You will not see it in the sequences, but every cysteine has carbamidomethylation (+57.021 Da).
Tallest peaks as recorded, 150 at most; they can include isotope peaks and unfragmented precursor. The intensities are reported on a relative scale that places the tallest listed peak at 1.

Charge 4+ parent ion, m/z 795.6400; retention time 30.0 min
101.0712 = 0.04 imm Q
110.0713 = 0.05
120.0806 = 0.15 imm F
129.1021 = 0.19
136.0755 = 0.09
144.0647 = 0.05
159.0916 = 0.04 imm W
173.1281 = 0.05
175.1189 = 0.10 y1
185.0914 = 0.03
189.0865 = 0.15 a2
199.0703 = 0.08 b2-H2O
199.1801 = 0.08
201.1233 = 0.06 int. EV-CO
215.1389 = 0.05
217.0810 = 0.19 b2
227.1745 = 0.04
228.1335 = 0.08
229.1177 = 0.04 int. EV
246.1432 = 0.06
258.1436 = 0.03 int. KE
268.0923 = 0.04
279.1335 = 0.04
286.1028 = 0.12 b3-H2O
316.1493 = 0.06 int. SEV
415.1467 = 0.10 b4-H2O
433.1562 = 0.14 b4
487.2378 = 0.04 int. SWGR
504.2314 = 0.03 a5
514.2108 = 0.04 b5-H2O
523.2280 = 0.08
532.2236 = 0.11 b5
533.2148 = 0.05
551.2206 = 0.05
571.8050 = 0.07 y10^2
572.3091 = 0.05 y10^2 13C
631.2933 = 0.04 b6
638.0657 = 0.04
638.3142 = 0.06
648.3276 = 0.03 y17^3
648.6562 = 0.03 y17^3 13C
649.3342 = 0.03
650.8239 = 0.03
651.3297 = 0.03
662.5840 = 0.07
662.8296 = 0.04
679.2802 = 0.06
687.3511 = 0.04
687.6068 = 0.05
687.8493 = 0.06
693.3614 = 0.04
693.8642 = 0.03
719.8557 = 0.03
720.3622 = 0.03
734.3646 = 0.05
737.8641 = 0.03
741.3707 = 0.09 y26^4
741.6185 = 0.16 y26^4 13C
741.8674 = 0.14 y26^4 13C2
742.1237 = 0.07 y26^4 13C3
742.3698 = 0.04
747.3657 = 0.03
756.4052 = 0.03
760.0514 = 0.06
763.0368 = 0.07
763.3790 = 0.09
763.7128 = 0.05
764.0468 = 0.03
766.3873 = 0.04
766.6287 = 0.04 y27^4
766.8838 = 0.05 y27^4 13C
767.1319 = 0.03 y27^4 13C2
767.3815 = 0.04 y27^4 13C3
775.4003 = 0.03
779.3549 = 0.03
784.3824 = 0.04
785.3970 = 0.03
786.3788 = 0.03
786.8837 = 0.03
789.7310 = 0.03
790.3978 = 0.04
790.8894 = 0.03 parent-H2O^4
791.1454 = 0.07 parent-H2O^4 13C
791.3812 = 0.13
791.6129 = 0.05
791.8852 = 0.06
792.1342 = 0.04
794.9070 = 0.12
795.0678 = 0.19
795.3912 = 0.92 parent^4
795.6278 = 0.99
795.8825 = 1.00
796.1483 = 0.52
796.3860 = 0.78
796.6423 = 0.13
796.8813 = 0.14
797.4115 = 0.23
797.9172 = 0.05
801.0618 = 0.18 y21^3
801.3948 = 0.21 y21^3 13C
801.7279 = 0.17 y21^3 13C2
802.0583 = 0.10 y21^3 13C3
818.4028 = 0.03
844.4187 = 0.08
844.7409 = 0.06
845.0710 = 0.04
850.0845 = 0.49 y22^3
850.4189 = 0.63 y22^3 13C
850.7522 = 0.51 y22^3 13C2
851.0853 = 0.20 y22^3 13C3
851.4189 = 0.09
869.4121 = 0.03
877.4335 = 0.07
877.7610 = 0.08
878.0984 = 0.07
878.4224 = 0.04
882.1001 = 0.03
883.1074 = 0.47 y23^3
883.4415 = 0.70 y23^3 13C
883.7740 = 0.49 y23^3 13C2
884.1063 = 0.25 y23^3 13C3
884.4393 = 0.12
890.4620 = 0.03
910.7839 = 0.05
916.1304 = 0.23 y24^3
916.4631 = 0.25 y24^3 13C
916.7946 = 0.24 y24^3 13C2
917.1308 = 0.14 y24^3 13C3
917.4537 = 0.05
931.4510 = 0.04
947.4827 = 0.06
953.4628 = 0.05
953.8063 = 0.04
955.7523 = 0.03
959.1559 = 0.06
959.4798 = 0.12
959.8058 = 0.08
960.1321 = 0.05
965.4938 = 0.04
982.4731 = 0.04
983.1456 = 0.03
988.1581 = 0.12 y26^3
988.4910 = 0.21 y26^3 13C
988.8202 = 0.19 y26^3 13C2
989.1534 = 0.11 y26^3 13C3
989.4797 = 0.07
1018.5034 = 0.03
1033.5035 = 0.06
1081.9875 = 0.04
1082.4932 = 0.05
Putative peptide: DTSEVVFNSKEQGSWGREERGPGVPFQR with an M+1 precursor
Confidence: fairly confident, 90%
Calculated mass: 3177.5228 Da | Intensity explained: 52% | Cleavages seen: 9 of 27 | Source protein: Galectin-7 (LGALS7, P47929) | Location: 56-83 | Species: Homo sapiens | Order not fixed by the main ion series: S3-E4, N8-E11, Q12-E18, E19-Q27

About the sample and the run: The biological material was derived from Homo sapiens. Fragmentation by HCD.